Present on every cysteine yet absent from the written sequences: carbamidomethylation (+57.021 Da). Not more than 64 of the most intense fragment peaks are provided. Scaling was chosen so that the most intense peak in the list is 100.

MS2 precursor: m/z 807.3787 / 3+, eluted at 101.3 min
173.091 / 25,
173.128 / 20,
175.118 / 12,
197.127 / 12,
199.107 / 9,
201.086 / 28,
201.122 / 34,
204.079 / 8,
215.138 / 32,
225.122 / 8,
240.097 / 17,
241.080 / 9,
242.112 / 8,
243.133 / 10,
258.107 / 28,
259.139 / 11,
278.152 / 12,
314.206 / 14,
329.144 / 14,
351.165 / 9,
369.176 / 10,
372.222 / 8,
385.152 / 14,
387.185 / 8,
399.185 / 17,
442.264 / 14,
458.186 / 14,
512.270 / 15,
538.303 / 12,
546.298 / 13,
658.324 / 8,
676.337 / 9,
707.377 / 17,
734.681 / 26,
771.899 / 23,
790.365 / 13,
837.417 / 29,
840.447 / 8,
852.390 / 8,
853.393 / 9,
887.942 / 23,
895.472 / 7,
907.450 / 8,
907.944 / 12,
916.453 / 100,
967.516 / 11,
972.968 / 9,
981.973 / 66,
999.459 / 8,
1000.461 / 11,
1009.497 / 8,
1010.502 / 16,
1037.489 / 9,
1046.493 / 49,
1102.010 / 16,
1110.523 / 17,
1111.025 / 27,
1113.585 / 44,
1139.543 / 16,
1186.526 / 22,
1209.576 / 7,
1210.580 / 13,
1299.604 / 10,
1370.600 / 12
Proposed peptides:
1) AEQEMGTMEQNINRLEGQVSR [99%]
PTMs: none
Elemental formula: C96H162N32O37S2
Explained intensity: 54%
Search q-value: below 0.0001
Organism: Sparus aurata
Order not shown by the fragments: A1-E2, Q10-E16, G17-S20
Labelled peaks: y1 (175.12) | y5 (546.30) | y12^2 (707.38) | y13^2 (771.90) | y14^2 (837.42) | y15^2 (887.94) | y16^2 (916.45) | y17^2 (981.97) | y18^2 (1046.49) | y19^2 (1110.52) | b2 (201.09) | b3 (329.14) | b4 (458.19) | y16-18^2 (907.45) | y16-17^2 (907.94) | y17-18^2 (972.97) | y18-18^2 (1037.49) | y19-17^2 (1102.01) | a2 (173.09) | int. LE-28 (215.14) | int. LE-18 (225.12) | int. EQ-18 (240.10) | int. LE (243.13) | int. EQ (258.11) | y19^2 13C (1111.03)

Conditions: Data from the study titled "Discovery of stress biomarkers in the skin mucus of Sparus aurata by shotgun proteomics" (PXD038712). Species of origin: Sparus aurata. Recorded for this sample: material: skin mucus; treatment: hypoxia. Enzyme: trypsin. The mass spectrometer used for acquisition was Q Exactive.